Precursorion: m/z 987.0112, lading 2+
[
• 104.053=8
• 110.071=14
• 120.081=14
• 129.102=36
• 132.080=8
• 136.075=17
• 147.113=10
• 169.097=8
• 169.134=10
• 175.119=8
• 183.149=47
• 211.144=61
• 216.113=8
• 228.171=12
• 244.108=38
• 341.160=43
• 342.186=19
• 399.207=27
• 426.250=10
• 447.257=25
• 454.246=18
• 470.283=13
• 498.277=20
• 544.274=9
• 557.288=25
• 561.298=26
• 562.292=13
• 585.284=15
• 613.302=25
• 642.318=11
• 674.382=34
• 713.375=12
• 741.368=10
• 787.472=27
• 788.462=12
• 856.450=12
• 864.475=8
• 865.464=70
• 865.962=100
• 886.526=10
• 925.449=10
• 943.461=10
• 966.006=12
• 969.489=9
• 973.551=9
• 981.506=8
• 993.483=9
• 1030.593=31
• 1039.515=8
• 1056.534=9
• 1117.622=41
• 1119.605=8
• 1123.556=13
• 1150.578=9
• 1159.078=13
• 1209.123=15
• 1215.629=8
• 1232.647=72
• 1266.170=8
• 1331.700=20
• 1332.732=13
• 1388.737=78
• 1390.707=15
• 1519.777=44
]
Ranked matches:
1. GWPLMGVDSGSVILNGSGVK: 99%
Mods: none
Chemical formula: C87H141N23O27S
Calculated mass: 1972.0088 Da
Matched intensity: 77%
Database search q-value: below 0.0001
From protein: AsmA-like C-terminal domain-containing protein (Amuc_1639, B2UM15)
Protein positions: 244-263
Taxon: Akkermansia muciniphila
Precursor neutral mass: 1972.008 Da
Residues the ladder does not order: G1-W2, G10-S11, G16-V19
Assigned peaks:
[
• 104.053=8 <immonium M>
• 110.071=14 <?>
• 120.081=14 <?>
• 129.102=36 <y1-H2O>
• 132.080=8 <?>
• 136.075=17 <?>
• 147.113=10 <y1>
• 169.097=8 <?>
• 169.134=10 <?>
• 175.119=8 <?>
• 183.149=47 <internal PL-CO>
• 211.144=61 <internal PL>
• 216.113=8 <a2>
• 228.171=12 <y2-H2O>
• 244.108=38 <b2>
• 341.160=43 <b3>
• 342.186=19 <internal PLM>
• 399.207=27 <internal PLMG>
• 426.250=10 <a4>
• 447.257=25 <y5>
• 454.246=18 <b4>
• 470.283=13 <?>
• 498.277=20 <internal PLMGV>
• 544.274=9 <y6-NH3>
• 557.288=25 <a5>
• 561.298=26 <y6>
• 562.292=13 <?>
• 585.284=15 <b5>
• 613.302=25 <internal PLMGVD>
• 642.318=11 <?>
• 674.382=34 <y7>
• 713.375=12 <a7>
• 741.368=10 <b7>
• 787.472=27 <y8>
• 788.462=12 <?>
• 856.450=12 <y18-H2O^2>
• 864.475=8 <?>
• 865.464=70 <y18^2>
• 865.962=100 <y18^2 isotope>
• 886.526=10 <y9>
• 925.449=10 <?>
• 943.461=10 <?>
• 966.006=12 <?>
• 969.489=9 <?>
• 973.551=9 <?>
• 981.506=8 <?>
• 993.483=9 <?>
• 1030.593=31 <y11>
• 1039.515=8 <?>
• 1056.534=9 <?>
• 1117.622=41 <y12>
• 1119.605=8 <?>
• 1123.556=13 <?>
• 1150.578=9 <?>
• 1159.078=13 <?>
• 1209.123=15 <?>
• 1215.629=8 <y13-NH3>
• 1232.647=72 <y13>
• 1266.170=8 <?>
• 1331.700=20 <y14>
• 1332.732=13 <?>
• 1388.737=78 <y15>
• 1390.707=15 <?>
• 1519.777=44 <y16>
]

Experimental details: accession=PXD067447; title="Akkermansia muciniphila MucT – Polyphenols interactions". Sample from Akkermansia muciniphila ATCC BAA-835. Experimental condition: strain: MucT (ATCC BAA-835); material: cells; medium: basal medium; treatment: vehicle control; time: 21 h. The proteins were cleaved with trypsin. Spectra were recorded on Orbitrap Exploris 480 using HCD fragmentation.